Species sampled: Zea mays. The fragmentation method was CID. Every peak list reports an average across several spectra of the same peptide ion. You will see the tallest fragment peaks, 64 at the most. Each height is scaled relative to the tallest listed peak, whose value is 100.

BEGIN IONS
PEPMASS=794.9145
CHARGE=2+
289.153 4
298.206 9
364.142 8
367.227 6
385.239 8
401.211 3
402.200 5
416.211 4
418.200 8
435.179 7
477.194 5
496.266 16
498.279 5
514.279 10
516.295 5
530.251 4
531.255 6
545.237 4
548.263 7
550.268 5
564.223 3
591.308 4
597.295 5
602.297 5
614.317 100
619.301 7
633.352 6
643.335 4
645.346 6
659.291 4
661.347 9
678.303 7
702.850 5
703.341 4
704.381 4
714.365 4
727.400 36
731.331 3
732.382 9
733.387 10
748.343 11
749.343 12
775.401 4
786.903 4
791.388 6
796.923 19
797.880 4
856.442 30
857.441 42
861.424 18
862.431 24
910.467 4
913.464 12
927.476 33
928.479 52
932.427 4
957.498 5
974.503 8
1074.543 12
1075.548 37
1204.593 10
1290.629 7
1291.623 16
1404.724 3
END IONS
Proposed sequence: AILSEFAEIPVEN(deam)R
Probability: 99%
PTMs: deamidation on N13
Share of listed intensity explained: 42%
Cleavages seen: 8 of 13
Peak annotations: b3 298.21; int SEF 364.14; b4-H2O 367.23; b4 385.24; int SEFA 435.18; int EFAE 477.19; b5-H2O 496.27; b5 514.28; y5-H2O 597.30; a6 633.35; b6-H2O 643.34; b6 661.35; y12(2+) 702.85; y12(2+) M+1 703.34; a7 704.38; b7-H2O 714.37; b7 732.38; y7 857.44; b8 861.42; y8-H2O 910.47; y8 928.48; b9 974.50; y9 1075.55; y10 1204.59; y11 1291.62; y12 1404.72